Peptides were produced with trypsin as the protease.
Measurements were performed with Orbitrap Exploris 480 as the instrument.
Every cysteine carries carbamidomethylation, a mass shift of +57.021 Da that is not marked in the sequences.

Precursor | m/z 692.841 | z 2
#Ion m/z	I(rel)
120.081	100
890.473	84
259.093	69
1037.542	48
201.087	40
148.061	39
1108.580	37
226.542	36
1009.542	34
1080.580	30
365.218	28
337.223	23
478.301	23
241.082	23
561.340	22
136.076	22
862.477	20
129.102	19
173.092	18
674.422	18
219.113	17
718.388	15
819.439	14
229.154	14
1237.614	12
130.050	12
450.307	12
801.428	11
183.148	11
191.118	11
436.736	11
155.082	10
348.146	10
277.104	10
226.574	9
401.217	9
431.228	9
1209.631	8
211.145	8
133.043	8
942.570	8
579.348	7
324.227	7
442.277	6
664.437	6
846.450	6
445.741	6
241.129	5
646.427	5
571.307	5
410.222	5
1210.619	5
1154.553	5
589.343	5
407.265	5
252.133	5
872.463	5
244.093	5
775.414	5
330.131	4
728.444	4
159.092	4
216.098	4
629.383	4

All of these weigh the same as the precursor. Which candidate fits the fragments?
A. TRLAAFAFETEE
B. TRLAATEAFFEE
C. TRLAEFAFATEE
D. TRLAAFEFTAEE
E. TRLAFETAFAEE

E, which is TRLAFETAFAEE.

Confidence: 99%
Labelled peaks: 120.081: imm. F | 130.050: y1-H2O | 148.061: y1 | 155.082: int TA-H2O | 173.092: int TA | 191.118: int AF-CO | 201.087: int AE | 219.113: int AF | 241.129: b2-NH3 | 259.093: y2-H2O | 277.104: y2 | 330.131: y3-H2O | 401.217: b7-H2O++ | 410.222: b7++ | 436.736: b8-H2O++ | 442.277: b4 | 445.741: b8++ | 589.343: b5 | 718.388: b6 | 801.428: b7-H2O | 819.439: b7 | 862.477: a8 | 872.463: b8-H2O | 890.473: b8 | 1009.542: a9 | 1037.542: b9 | 1080.580: a10 | 1108.580: b10 | 1209.631: a11 | 1237.614: b11